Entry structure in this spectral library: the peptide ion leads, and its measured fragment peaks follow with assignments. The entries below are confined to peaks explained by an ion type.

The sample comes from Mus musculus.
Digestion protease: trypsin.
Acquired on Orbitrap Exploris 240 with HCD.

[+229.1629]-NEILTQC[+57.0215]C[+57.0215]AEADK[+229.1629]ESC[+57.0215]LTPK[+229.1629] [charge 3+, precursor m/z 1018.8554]
230.1698;67.5 (whole tag)
344.2127;17.5 (b(1))
376.2751;13.4 (y(1))
445.2603;13.7 (a(2))
473.2552;55.5 (b(2))
473.3277;100.0 (y(2))
558.3442;9.4 (a(3))
574.3753;19.4 (y(3))
586.3389;47.5 (b(3))
687.4592;6.9 (y(4))
699.4226;38.0 (b(4))
710.9142;33.0 (y(8)++)
711.4154;34.5 (y(8)++ isotope)
800.4703;18.9 (b(5))
803.9470;8.2 (y(10)++)
804.4474;9.2 (y(10)++ isotope)
928.5289;12.6 (b(6))
934.5217;13.2 (y(6))
1013.1829;14.3 (precursor-NH3+++)
1063.5679;6.2 (y(7))
1178.5714;6.8 (y(16)++)
1179.0718;14.7 (y(16)++ isotope)
1291.6235;7.1 (b(18)++)
1634.7343;9.8 (b(12))
1635.7380;11.4 (b(12) isotope)
Confidence: confident

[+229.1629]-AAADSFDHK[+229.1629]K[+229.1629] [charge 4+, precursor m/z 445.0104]
110.0711;52.2 (H immonium)
120.0806;50.4 (F immonium)
230.1696;53.8 (whole tag)
290.8687;14.3 (y(3)+++)
301.2068;15.4 (b(1))
367.2700;35.4 (y(2)++)
372.2446;14.1 (b(2))
376.2753;100.0 (y(1))
435.7994;42.0 (y(3)++)
443.2804;20.5 (b(3))
493.3124;43.1 (y(4)++)
558.3079;53.9 (b(4))
645.3394;21.7 (b(5))
Confidence: confident

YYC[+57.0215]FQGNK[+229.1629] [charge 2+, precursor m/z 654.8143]
120.0806;14.7 (F immonium)
133.0428;52.7 (C(cam) immonium)
136.0755;100.0 (Y immonium)
230.1697;39.3 (whole tag)
276.1339;5.0 (FQ internal)
280.1110;43.9 (C[+57.0215]F-CO internal)
296.1055;3.5 (YC[+57.0215]-CO internal)
299.1385;68.2 (a(2))
308.1058;11.9 (C[+57.0215]F internal)
324.1008;10.0 (YC[+57.0215] internal)
327.1334;19.7 (b(2))
376.2750;25.0 (y(1))
436.1642;6.7 (C[+57.0215]FQ internal)
459.1684;3.2 (a(3))
473.2913;2.9 (y(2)-NH3)
487.1636;16.6 (b(3))
490.3182;18.2 (y(2))
530.3131;5.6 (y(3)-NH3)
547.3394;98.8 (y(3))
657.3899;6.2 (y(4)-H2O)
658.3711;30.3 (y(4)-NH3)
675.3975;46.4 (y(4))
805.4413;4.8 (y(5)-NH3)
822.4659;36.7 (y(5))
965.4684;3.6 (y(6)-NH3)
982.4969;19.6 (y(6))
Confidence: confident